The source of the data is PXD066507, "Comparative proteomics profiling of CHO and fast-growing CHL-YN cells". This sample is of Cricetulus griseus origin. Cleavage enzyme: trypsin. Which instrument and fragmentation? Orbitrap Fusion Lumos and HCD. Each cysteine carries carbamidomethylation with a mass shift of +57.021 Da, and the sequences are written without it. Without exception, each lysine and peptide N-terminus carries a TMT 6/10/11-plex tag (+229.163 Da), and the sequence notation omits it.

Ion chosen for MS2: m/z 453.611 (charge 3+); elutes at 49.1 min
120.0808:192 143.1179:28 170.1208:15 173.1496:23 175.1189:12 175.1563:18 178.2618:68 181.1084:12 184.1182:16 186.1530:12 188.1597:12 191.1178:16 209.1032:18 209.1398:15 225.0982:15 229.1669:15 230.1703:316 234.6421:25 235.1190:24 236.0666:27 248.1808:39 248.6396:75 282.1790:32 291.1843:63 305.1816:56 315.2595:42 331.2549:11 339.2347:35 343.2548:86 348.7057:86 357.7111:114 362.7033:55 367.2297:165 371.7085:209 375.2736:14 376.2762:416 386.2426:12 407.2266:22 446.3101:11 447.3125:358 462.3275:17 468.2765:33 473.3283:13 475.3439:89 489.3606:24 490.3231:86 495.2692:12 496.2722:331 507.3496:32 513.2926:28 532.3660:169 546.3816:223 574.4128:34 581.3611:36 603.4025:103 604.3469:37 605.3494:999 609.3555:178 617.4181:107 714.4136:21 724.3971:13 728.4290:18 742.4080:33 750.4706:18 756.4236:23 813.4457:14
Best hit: HELFAGVK (confidence 0.98)
Calculated mass: 1357.8124 Da; Cleavages seen: 7 of 7; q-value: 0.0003; Order not shown by the fragments: none
Fragment matches: 376.2762 -> y1 +K | 475.3439 -> y2 +V | 532.3660 -> y3 +G | 603.4025 -> y4 +A | 750.4706 -> y5 +F | 367.2297 -> b1 +H | 184.1182 -> b1 2+ | 496.2722 -> b2 +E | 248.6396 -> b2 2+ | 609.3555 -> b3 +L | 305.1816 -> b3 2+ | 756.4236 -> b4 +F | 339.2347 -> a1 | 468.2765 -> a2 | 581.3611 -> a3 | 728.4290 -> a4 | 120.0808 -> imm. F | 230.1703 -> tag ion